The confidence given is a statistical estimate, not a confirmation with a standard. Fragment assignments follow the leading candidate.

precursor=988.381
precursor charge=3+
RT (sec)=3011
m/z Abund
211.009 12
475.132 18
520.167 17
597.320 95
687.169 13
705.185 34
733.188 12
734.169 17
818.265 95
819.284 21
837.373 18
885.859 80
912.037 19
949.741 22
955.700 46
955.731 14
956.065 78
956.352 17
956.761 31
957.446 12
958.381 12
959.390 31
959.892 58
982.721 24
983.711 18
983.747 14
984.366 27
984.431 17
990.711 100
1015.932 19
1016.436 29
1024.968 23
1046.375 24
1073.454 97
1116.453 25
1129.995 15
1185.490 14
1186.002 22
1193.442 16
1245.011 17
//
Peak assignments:
- y15++, 885.859
- y16++ +F, 959.390
- y17++ +L, 1015.932
- y18++ +D, 1073.454
- y19++ +I, 1129.995
- y21++ +DD, 1245.011
- b4, 475.132
- b6 +DD, 705.185
- b7 +I, 818.265
- b9 +DL, 1046.375
- b10 +F, 1193.442
- b6-H2O, 687.169
- parent-H3PO4+++, 955.731
- parent-NH3+++, 982.721
- y16++ M+1, 959.892
- y17++ M+1, 1016.436
Candidate: DDEDDDIDLFGS[Phospho]DNEEEDKEAAQLR [90%]
Modifications: phosphorylation on S12; Formula: C116H176N31O58P; Calculated mass: 2962.1513 Da; Intensity explained: 46%; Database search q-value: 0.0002; Species: Homo sapiens; Precursor neutral mass: 2962.121 Da; Termini: one end was not made by the enzyme

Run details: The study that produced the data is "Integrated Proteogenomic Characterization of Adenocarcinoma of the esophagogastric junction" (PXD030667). Taxonomy: Homo sapiens. For digestion, trypsin was used. Mass spectrometer: autoflex.